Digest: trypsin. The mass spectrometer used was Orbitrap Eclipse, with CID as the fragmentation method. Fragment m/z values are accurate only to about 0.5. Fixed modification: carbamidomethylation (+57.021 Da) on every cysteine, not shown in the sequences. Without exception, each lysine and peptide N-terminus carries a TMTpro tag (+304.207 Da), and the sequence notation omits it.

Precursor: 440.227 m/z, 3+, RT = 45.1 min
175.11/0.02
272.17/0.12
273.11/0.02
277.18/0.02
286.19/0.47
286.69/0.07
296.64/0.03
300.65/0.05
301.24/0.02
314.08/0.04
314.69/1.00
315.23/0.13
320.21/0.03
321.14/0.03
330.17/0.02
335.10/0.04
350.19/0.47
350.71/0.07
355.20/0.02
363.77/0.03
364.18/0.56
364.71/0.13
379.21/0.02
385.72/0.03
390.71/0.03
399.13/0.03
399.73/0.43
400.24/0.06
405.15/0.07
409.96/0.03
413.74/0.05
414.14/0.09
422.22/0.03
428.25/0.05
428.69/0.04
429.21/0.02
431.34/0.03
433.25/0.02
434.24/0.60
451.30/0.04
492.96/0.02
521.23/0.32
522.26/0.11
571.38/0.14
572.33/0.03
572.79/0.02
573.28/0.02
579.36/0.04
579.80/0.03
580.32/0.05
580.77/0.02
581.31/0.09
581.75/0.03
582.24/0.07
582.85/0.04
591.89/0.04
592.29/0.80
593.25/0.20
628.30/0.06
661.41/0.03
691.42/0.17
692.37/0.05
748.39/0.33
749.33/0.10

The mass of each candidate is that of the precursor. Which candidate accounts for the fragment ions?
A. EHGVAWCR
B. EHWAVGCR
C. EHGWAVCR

EHGVAWCR, labeled A. In terms of matched b and y ions, the counts are 15 for A, 9 for B and 11 for C.

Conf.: very high
Assignments: {"y1": 175.11, "y2": 335.10, "y3": 521.23, "y4": 592.29, "y4²⁺": 296.64, "y5": 691.42, "y6": 748.39, "b1": 434.24, "b2": 571.38, "b2²⁺": 286.19, "b3": 628.30, "b3²⁺": 314.69, "b4²⁺": 364.18, "b5²⁺": 399.73, "b7²⁺": 572.79, "y3 isotope": 522.26, "b2 isotope": 572.33, "y4 isotope": 593.25, "y5 isotope": 692.37, "y6 isotope": 749.33}